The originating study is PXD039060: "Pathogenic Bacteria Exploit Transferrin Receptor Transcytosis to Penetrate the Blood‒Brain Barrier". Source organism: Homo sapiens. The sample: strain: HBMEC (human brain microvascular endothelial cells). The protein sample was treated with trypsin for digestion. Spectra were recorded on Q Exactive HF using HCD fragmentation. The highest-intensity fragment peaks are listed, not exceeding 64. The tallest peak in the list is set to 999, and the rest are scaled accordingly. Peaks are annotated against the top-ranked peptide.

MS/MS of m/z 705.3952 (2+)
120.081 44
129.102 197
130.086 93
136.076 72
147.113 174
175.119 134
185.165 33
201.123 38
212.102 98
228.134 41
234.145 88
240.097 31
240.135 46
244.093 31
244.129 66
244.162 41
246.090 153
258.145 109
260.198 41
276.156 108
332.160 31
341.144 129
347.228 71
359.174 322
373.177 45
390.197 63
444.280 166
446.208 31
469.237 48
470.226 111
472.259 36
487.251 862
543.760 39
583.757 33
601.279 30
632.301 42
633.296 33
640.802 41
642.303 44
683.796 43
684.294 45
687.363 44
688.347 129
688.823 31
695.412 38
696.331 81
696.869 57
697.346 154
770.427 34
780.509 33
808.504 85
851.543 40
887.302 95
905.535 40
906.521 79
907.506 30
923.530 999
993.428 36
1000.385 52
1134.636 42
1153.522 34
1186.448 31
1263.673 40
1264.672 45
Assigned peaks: 147.11 is y1 +K; 276.16 is y2 +E; 390.20 is y3 +N; 487.25 is y4 +P; 695.41 is b6; 808.50 is b7 +L; 923.53 is b8 +D; 1134.64 is b10 +PN; 1263.67 is b11 +E; 129.10 is y1-H2O; 130.09 is y1-NH3; 258.15 is y2-H2O; 373.18 is y3-NH3; 469.24 is y4-H2O; 470.23 is y4-NH3; 697.35 is y6-H2O; 780.51 is a7; 696.87 is p-NH3++; 201.12 is VT internal; 212.10 is PN internal; 228.13 is QV internal; 244.09 is NE internal; 341.14 is PNE internal; 1264.67 is b11 isotope
Call: RPQVTLLDPNEK [99%]
Chemical formula: C61H104N18O20
Monoisotopic mass: 1408.7674 Da
Mass error: +6.0 ppm
Species: Homo sapiens
Order not fixed by the main ion series: R1-L6